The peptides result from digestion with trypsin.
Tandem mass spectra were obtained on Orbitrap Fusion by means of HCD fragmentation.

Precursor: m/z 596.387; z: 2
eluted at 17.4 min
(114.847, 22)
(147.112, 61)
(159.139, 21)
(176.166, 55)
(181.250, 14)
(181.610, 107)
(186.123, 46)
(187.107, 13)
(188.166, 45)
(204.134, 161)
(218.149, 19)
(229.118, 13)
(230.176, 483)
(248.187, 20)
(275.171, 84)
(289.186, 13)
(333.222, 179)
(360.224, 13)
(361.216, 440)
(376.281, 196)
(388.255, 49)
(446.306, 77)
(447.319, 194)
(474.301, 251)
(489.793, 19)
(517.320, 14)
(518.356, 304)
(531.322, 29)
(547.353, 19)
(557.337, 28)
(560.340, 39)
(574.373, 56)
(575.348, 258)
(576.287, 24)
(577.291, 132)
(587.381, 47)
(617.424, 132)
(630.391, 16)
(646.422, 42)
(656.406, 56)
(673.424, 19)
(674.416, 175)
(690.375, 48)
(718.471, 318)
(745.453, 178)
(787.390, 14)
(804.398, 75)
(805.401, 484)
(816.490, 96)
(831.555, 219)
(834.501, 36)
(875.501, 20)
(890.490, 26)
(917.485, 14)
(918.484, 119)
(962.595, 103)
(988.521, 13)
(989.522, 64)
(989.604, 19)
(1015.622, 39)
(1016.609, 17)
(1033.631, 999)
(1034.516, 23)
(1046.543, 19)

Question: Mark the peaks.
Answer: y1 +K[+229.1629] 376.28, y2 +A 447.32, y3 +A 518.36, y4 +V 617.42, y5 +T 718.47, y6 +I 831.56, b1 +[+229.1629]-M 361.22, b2 +I 474.30, b3 +T 575.35, b4 +V 674.42, b5 +A 745.45, b6 +A 816.49, b3-H2O 557.34, b4-H2O 656.41, a1 333.22, a2 446.31, a3 547.35, a4 646.42, p-H2O²⁺ 587.38

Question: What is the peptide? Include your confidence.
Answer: [+229.1629]-MITVAAK[+229.1629]
Match confidence: 99%

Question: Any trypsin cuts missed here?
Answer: No missed cleavages.

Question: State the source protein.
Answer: Purine nucleoside phosphoramidase (hinT, P0ACE8), residues 65 to 71.

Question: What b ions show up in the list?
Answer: b1, b2, b3, b4, b5 and b6.